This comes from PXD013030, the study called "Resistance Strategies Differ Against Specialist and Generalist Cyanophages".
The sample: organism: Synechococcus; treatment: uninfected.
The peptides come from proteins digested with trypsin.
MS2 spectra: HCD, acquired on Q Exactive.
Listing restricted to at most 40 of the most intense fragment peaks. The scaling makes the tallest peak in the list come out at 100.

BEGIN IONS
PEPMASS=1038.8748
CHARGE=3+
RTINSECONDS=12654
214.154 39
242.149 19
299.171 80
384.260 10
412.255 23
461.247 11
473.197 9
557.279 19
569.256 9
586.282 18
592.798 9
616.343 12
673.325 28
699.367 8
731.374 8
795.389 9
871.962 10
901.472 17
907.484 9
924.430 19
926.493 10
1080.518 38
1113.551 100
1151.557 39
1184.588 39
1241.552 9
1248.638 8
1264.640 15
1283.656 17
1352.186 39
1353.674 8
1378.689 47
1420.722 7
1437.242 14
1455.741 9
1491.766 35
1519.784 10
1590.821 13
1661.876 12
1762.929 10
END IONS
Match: (cam)-AIGLPLFAAEGHGSPAITAVAPDGIDAEQLR, probability 35%; alternatively another sequence or form, probability 65%
Fragment matches:
* 214.15 = a2
* 242.15 = b2
* 299.17 = b3
* 384.26 = a4
* 412.26 = b4
* 557.28 = y10²⁺
* 569.26 = PDGIDA internal
* 592.80 = y11²⁺
* 616.34 = y5
* 871.96 = b18-H2O²⁺
* 901.47 = y8
* 907.48 = b19-H2O²⁺
* 1113.55 = y10
* 1184.59 = y11
* 1283.66 = y12
* 1352.19 = y27²⁺
* 1437.24 = y29²⁺
* 1455.74 = y14